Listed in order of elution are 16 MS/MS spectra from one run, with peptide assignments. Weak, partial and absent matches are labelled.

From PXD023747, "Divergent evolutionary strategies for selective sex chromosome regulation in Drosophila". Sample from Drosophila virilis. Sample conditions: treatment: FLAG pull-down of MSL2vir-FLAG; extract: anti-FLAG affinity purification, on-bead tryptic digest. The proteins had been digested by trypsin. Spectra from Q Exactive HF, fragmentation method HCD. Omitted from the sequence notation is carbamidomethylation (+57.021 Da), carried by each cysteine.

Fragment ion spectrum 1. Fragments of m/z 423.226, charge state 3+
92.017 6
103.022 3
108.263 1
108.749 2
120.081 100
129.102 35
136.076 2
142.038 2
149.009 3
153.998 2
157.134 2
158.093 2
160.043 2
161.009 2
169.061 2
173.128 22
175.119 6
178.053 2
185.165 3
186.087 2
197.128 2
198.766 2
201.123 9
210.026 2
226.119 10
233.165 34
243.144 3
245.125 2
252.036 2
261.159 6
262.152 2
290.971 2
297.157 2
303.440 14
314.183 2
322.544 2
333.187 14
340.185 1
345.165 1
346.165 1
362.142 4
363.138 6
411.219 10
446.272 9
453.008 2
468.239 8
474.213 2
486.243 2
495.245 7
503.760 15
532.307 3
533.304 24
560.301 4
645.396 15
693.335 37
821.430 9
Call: FLANKCSIASR via the M+1 peak
Estimated probability: 99%
Modified residues: only the fixed ones
Elemental formula: C54H91N17O16S
Order not shown by the fragments: none
Fragment annotation:
imm F	120.081
y6	693.335
a2	233.165
y5	533.304
int SI-28	173.128
y9^2	503.760
y3	333.187
y7^2	411.219
int SI	201.123
y4	446.272
y7	821.430
y8^2	468.239
y9-17^2	495.245
b2	261.159
y1	175.119
y10^2	560.301
int NK	243.144
y1-17	158.093
y2	262.152
b3-18	314.183
y2-17	245.125
int ANKC	474.213
int AN	186.087

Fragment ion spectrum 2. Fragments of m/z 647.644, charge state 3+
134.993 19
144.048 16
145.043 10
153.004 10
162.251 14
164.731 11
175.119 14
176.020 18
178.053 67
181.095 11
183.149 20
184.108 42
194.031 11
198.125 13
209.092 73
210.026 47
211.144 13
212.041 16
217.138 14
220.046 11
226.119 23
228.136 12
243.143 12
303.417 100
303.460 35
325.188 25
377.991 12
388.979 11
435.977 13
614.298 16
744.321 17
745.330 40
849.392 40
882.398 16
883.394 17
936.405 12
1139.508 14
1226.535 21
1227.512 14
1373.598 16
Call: NKPLNFSQEHMEYFR via the M+1 peak
Estimated probability: 99%
Modified residues: none
Elemental formula: C87H126N24O25S
Order not shown by the fragments: N1-K2, P3-L4, Q8-E9, E12-F14
Fragment annotation:
y5	745.330
y13^2	849.392
int PLN	325.188
b2-17	226.119
y9	1226.535
b14^2	883.394
y11^2	744.321
y10	1373.598
y4	614.298
y6	882.398
y1	175.119
y8	1139.508
b2	243.143

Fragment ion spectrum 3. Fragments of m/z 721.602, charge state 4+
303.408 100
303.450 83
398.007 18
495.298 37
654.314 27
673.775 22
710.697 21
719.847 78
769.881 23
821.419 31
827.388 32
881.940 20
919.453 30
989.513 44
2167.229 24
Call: SLENHNERVDIMVNQNPAQEEFIR via the M+1 peak
Estimated probability: 55%
Fragment annotation:
b12^2	719.847
y8	989.513
y6	821.419
b11^2	654.314

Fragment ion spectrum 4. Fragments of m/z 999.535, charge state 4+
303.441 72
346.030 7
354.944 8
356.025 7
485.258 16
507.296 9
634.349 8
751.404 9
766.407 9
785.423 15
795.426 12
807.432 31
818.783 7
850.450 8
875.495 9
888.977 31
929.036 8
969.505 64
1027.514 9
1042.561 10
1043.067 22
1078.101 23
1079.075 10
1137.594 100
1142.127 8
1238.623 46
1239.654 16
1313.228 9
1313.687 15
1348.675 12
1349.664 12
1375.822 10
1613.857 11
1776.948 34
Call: LKKSPMQTGSNTNLIYPPIAQTSATITPAPSPTNAASPK via the M+1 peak
Estimated probability: 90%
Modified residues: none
Elemental formula: C175H289N47O57S
Order not shown by the fragments: L1-I15, P17-I19, S23-I26, P28-A29, P30-S31, P32-K39
Fragment annotation:
y12	1137.594
y10	969.505
y13	1238.623
b16	1776.948
b16^2	888.977
b15^2	807.432
b20^2	1078.101
b19^2 13C	1043.067
y10^2	485.258
b25-17^2	1313.687
y8	785.423
b22^3	795.426
b15	1613.857
b19^2	1042.561
int PPIAQ	507.296
b21^2	1142.127

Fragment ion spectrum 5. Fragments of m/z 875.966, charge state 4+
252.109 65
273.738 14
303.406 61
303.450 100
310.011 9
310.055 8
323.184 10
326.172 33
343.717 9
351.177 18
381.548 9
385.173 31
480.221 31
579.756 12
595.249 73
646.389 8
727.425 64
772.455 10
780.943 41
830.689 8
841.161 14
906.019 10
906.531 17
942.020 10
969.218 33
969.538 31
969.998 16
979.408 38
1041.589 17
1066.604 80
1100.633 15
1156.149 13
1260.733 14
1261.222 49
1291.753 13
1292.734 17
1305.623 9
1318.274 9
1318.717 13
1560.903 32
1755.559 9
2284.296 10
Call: GGHVEDPTADPLDISLAHLPATPKPELPAQQKR via the M+2 peak
Estimated probability: 90%
Modified residues: none
Elemental formula: C154H248N44O49
Order not shown by the fragments: G1-H3, P7-D10, P11-I14, S15-A17, H18-L19, P20-T22, P23-K24, E26-L27, P28-R33
Fragment annotation:
y9	1066.604
b6	595.249
b3	252.109
y6	727.425
y14^2	780.943
b10	979.408
int DPL	326.172
y14	1560.903
y8	969.538
int DPTA	385.173
b5	480.221
b4	351.177
y19^2	1041.589
b19^2	969.998
y23^2	1260.733
y11	1291.753
y16^2	906.019
a4	323.184
y11^2	646.389

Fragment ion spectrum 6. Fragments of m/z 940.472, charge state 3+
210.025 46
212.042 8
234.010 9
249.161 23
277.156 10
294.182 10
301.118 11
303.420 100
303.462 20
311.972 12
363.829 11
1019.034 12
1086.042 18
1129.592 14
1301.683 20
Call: IYDGQAAGVEITNNATATLEHNQIFK via the M+1 peak
Estimated probability: 55%
Fragment annotation:
a2	249.161
y11	1301.683
y20^2	1086.042
y9	1129.592
b2	277.156
y2	294.182

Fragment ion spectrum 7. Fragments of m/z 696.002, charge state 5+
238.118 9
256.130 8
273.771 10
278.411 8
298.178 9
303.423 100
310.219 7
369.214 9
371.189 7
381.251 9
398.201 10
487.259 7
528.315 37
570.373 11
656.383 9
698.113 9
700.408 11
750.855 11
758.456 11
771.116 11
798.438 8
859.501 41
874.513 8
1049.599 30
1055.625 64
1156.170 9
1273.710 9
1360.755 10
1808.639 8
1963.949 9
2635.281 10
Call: ATTAAAPVTAPLVAAAPVAAKATVSAFPVTSTPVKAR via the M+1 peak
Estimated probability: 90%
Modified residues: none
Elemental formula: C157H264N42O46
Order not shown by the fragments: A1-A6, P7-V13, P17-V24, A26-F27, P28-V29, S31-T32, P33-R37
Fragment annotation:
y10	1055.625
y8	859.501
y10^2	528.315
y21^2	1049.599
y5	570.373
y24^3	771.116
y7	758.456
y13	1360.755
b5-18	398.201
int PVT	298.178
y12	1273.710
int APLV	381.251
y24^2	1156.170
int APVT	369.214
b3-18	256.130
b6	487.259

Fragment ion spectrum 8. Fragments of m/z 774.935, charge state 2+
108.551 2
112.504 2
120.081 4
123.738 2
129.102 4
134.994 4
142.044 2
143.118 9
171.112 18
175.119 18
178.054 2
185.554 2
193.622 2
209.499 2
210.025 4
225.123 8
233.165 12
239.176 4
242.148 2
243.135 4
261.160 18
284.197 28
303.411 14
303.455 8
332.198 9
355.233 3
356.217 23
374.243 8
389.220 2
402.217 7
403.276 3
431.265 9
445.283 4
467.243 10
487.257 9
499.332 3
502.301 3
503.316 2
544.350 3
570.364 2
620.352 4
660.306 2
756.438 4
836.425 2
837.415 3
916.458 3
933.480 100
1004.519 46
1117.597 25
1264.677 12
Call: AVLFLAPSEAQFVR via the M+1 peak
Estimated probability: 99%
Modified residues: none
Elemental formula: C73H114N18O19
Order not shown by the fragments: A1-V2, S8-E9, A10-V13
Fragment annotation:
y8	933.480
y9	1004.519
b3	284.197
y10	1117.597
y1	175.119
b2	171.112
int LF	261.160
y11	1264.677
int LF-28	233.165
y8^2	467.243
b4	431.265
a2	143.118
int FLA	332.198
int LFL	374.243
y5	620.352
int LFLA	445.283
imm F	120.081
b5	544.350
y8-17	916.458
y7	836.425

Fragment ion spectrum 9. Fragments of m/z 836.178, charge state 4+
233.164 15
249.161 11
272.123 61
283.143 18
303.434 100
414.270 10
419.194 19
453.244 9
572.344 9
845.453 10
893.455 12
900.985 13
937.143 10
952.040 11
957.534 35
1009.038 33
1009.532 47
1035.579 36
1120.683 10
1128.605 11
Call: DGVFIYFEDNAGVIVNNKGEMKGSAITGPVAK via the M+1 peak
Estimated probability: 75%
Alternative assignments: DGVFIYFEDN(+0.98)AGVIVNNKGEMKGSAITGPVAK (confidence 15%)
Fragment annotation, taking the likeliest candidate:
b3	272.123
y21^2	1035.579
y19^2	957.534
b4	419.194
y18^2	900.985
y27^3	937.143
y4	414.270
y6	572.344

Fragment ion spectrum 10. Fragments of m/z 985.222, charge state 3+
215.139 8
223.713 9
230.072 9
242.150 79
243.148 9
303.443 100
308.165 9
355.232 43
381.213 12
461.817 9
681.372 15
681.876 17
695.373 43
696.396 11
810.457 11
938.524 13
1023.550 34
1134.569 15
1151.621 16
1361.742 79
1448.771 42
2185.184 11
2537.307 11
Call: IQIVNQNKPIAATISPLQNTISNISFK via the M+1 peak
Estimated probability: 85%
Modified residues: none
Elemental formula: C132H222N36O40
Order not shown by the fragments: I1-Q2, V4-Q6, P9-I14, P16-L17, N19-I21, S22-I24, S25-K27
Fragment annotation:
y12	1361.742
b2	242.150
y6	695.373
b3	355.232
y13	1448.771
y9	1023.550
y12^2 13C	681.876
y10	1151.621
y12^2	681.372
y10-17	1134.569
b8	938.524
y3	381.213
b6	696.396
b7	810.457
int TI	215.139

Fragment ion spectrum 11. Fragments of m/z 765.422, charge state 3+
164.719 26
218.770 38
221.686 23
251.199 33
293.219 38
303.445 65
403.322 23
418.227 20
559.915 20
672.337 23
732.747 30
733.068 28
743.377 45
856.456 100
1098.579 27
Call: VPTVGKNTPSLTEILAFYQSK via the M+1 peak
Estimated probability: 60%
Fragment annotation:
y7	856.456
y6	743.377
y9	1098.579
y5	672.337

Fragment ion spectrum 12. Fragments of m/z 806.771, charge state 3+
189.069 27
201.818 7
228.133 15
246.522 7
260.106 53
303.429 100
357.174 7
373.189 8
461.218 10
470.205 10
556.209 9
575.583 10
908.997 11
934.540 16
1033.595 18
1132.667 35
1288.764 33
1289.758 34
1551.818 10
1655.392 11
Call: GMALNLEADNVGVVVFGNDKLIK via the M+2 peak
Estimated probability: 90%
Modified residues: none
Elemental formula: C107H178N28O33S
Order not shown by the fragments: G1-M2, N5-L6, E7-V11, G12-V13, F16-K23
Fragment annotation:
b3	260.106
y10	1132.667
y12 13C	1289.758
y12	1288.764
b2	189.069
y9	1033.595
y8	934.540
int LN	228.133
y17^2	908.997
b5-17	470.205
b4	373.189
int NLE	357.174

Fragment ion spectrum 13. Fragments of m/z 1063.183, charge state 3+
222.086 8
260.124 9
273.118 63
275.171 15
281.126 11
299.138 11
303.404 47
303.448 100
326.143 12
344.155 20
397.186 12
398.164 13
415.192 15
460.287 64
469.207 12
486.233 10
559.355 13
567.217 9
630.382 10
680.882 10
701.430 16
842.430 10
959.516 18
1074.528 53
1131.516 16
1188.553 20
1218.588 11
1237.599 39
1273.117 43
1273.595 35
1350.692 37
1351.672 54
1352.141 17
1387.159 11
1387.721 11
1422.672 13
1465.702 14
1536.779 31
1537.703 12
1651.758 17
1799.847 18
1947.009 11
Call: SNAAAAGVGLLDSGGFFDADLYDEEAAVGKGAK via the M+1 peak
Estimated probability: 99%
Modified residues: none
Elemental formula: C139H212N36O50
Order not shown by the fragments: S1-A3, G7-V8, G9-L11, D12-F17, G29-K30, G31-K33
Fragment annotation:
y5	460.287
b3	273.118
y11	1074.528
y25^2	1273.117
y12	1237.599
y13	1350.692
y15	1536.779
b4	344.155
y10	959.516
y16	1651.758
y22^2	1131.516
y8	701.430
y3	275.171
b5	415.192
y14	1465.702
y6	559.355
b5-17	398.164
b6-17	469.207
b5-18	397.186
b4-18	326.143
y7	630.382
b6	486.233

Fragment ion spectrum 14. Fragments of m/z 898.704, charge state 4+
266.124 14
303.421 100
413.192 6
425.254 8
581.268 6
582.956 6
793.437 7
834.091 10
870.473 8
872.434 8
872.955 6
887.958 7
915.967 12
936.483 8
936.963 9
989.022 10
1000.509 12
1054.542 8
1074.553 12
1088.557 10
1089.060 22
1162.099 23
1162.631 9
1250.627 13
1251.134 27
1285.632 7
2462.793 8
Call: AGHFYSLVQSPQQFKQMLMSGGIDRYFQVAR via the M+2 peak
Estimated probability: 60%
Fragment annotation:
y21^2 13C	1251.134
b3	266.124
y21^2	1250.627
y17^2	1000.509
y21^3	834.091
y8	1054.542
y15^2	872.434
y22-17^2	1285.632
b4	413.192

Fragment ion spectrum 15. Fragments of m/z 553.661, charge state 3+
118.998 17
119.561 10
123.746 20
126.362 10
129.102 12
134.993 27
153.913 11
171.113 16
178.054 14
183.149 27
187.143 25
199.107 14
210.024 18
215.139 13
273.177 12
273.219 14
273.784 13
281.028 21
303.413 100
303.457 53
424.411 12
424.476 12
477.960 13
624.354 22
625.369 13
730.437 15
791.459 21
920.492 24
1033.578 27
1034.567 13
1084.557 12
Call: TPIVTILENFVKQR via the M+1 peak
Estimated probability: 90%
Modified residues: none
Elemental formula: C76H128N20O21
Order not shown by the fragments: T1-P2, I3-V4, T5-I6, N9-R14
Fragment annotation:
y8	1033.578
y7	920.492
y10^2	624.354
y6	791.459
a2	171.113
y12^2	730.437
b2	199.107

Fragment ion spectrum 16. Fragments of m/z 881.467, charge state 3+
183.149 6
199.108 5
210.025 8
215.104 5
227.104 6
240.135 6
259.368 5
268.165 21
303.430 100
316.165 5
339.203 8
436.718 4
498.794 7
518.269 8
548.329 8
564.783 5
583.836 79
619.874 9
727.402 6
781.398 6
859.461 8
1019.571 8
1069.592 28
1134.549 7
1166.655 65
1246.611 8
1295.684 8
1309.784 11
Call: MKGFTPWPGMIVEPPLDLLSQQR via the M+2 peak
Estimated probability: 90%
Modified residues: none
Elemental formula: C121H190N30O32S2
Order not shown by the fragments: M1-I11, P15-L16, D17-L19, S20-R23
Fragment annotation:
y10^2	583.836
y10	1166.655
y9	1069.592
y11	1295.684
b11	1246.611
y4	518.269
y7	859.461
y6-17	727.402
int EP	227.104
int TP	199.108